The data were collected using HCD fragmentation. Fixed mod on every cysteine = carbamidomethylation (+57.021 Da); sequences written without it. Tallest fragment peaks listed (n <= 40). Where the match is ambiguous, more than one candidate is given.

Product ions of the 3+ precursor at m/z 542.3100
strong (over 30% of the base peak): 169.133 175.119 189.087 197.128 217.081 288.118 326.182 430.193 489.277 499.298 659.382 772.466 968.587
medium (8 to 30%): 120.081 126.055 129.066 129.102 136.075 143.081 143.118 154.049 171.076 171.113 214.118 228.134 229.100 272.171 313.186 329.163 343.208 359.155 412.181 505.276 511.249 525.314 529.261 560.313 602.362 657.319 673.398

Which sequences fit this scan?
SEAAAVQPVIGISQRV
Certainty: strong

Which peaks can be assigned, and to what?
y4 at 489.277, y5 at 602.362, y6 at 659.382, y7 at 772.466, y9 at 968.587, b2 at 217.081, b3 at 288.118, b4 at 359.155, b5 at 430.193, b6 at 529.261, b7 at 657.319, b5-H2O at 412.181, b6-H2O at 511.249, a2 at 189.087, internal-AA at 143.081, internal-AV-CO at 143.118, internal-PV-CO at 169.133, internal-AV at 171.113, internal-PV at 197.128, internal-AAA at 214.118, internal-VQ at 228.134, internal-AAAV at 313.186